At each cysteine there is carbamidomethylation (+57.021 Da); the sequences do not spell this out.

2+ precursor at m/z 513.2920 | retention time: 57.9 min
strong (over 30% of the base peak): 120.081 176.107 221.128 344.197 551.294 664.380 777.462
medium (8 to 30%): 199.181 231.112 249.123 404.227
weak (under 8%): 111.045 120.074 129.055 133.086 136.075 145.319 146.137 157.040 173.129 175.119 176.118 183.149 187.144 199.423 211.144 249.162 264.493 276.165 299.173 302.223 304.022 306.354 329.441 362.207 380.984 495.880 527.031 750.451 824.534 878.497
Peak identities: 175.119 (y1) | 276.165 (y2) | 404.227 (y3) | 551.294 (y4) | 664.380 (y5) | 777.462 (y6) | 878.497 (y7) | 249.123 (b2) | 362.207 (b3) | 231.112 (b2-H2O) | 344.197 (b3-H2O) | 221.128 (a2) | 120.081 (imm(F))
Best candidate: FTLIFQTR - near certain
Molecular formula: C49H76N12O12
Calculated monoisotopic mass: 1024.5706 Da
Precursor error: -1.1 ppm
Cleavages seen: 7 of 7
Protein: Ubiquitin carboxyl-terminal hydrolase 19 (USP19, O94966)
Position in protein: 320-327
Taxon: Homo sapiens
Measured neutral mass: 1024.569 Da
Stretches of unproven order: none

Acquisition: Species: Homo sapiens. For these spectra the fragmentation method was HCD.